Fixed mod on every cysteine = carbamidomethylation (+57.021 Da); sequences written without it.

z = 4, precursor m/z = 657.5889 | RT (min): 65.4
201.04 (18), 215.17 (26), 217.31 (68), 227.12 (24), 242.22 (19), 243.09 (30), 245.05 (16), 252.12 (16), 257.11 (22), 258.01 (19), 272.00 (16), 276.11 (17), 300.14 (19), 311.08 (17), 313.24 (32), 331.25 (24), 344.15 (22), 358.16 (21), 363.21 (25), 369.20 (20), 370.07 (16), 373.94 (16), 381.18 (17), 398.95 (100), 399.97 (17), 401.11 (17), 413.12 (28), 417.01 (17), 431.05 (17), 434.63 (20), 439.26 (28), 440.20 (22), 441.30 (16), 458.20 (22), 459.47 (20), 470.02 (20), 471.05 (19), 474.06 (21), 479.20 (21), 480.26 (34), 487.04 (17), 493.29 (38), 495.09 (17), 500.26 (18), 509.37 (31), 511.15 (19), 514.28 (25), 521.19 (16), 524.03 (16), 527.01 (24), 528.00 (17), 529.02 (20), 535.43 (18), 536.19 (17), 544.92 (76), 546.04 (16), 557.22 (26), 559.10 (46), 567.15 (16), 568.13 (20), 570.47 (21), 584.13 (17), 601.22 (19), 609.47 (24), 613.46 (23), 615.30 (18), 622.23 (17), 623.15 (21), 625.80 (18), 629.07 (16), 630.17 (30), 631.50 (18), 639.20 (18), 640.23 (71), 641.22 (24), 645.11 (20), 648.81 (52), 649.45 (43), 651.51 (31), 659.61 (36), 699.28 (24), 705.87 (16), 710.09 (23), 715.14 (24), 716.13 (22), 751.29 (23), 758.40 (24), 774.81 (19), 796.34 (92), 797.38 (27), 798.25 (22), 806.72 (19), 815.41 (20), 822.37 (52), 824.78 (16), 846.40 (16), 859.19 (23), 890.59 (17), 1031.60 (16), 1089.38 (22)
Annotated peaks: y2 = 276.11, b3-H2O = 313.24, b3 = 331.25, y6++ = 398.95, y3 = 439.26, b9++ = 544.92, b10++ = 609.47, y11++ = 649.45, y5 = 699.28, y12++ = 705.87, y6 = 796.34, y6 13C = 797.38, b7 = 846.40
Sequence: TTQWSEIKNEITDTLAPFLYEK
Match confidence: 99%
Alternatives: none
PTMs: none | Calculated monoisotopic mass: 2626.3166 Da | Precursor mass error: +3.7 ppm | Backbone bonds with an ion: 9 of 21 | Taxon: Bacillus subtilis | Order taken from the database: T1-Q3, W4-I7, K8-N9, T12-A16, F18-L19, E21-K22

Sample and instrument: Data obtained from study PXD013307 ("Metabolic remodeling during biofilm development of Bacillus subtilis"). The origin of the sample is Bacillus subtilis subsp. subtilis NCIB 3610 = ATCC 6051 = DSM 10. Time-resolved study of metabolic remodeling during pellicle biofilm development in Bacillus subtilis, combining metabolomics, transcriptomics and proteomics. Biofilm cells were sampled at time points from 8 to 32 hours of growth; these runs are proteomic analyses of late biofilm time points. The sample: strain: NCIB 3610; material: pellicle biofilm cells; time: 32 h. The protein sample was treated with trypsin for digestion. Fragmentation was carried out by HCD. Fragments were measured at unit resolution, so match them within 0.5 m/z.